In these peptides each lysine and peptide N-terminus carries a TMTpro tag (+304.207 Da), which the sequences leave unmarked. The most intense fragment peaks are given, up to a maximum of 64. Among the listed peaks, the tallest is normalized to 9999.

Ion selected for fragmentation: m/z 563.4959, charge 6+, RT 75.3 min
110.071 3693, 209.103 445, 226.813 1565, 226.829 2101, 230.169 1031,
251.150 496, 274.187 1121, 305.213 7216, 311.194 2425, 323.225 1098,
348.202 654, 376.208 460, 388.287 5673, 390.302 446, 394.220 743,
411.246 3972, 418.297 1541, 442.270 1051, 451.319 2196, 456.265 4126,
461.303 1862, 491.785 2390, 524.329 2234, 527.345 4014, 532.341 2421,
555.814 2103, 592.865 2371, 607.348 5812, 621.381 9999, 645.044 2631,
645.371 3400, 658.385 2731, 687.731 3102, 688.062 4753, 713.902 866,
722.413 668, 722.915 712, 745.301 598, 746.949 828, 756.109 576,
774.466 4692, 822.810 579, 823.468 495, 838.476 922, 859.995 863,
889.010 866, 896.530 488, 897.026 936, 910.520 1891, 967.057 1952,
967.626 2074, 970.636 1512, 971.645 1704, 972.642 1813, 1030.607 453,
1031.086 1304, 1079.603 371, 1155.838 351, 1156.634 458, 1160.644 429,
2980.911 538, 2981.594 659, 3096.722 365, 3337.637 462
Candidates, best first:
#1 LNLEHAQILRPETIQMMKPLHVR 99%
Monoisotopic mass: 3374.9292 Da; Error: +0.7 ppm; Bond coverage: 17 of 22; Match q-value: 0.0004; From protein: Predicted metal-dependent hydrolase (Bd3303, Q6MI67); Species: Bdellovibrio bacteriovorus
Interpreted peaks:
H immonium: 110.071
int. HA: 209.103
int. LH: 251.150
y2: 274.187
intact tag: 305.213
y5^2: 311.194
int. PLH: 348.202
a1: 390.302
y3-17: 394.220
y3: 411.246
b1: 418.297
b5^2: 456.265
b6^2: 491.785
y4: 524.329
y6^2: 527.345
b2: 532.341
b7^2: 555.814
y7^2: 592.865
b13^3: 607.348
y5: 621.381
b14^3: 645.044
y8^2: 658.385
b15^3: 687.731
b15^3 isotope: 688.062
y9-17^2: 713.902
y9^2: 722.413
y9^2 isotope: 722.915
b10^2: 746.949
y16^3: 756.109
b4: 774.466
b12^2: 859.995
b13^2: 910.520
b14^2: 967.057
b15^2: 1031.086

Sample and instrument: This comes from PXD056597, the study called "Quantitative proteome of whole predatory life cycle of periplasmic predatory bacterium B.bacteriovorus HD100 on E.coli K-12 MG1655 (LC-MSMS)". Sample: Bdellovibrio bacteriovorus HD100. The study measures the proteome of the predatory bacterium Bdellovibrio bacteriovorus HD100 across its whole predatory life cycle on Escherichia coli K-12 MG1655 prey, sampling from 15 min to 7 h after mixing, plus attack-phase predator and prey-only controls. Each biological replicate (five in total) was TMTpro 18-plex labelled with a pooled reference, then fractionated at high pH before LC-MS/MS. The sample: strain: HD100 and K-12 MG1655; material: cell pellet; genotype: wild type; medium: Ca/HEPES buffer. The protease used was trypsin. The instrument in this experiment was Orbitrap Fusion Lumos.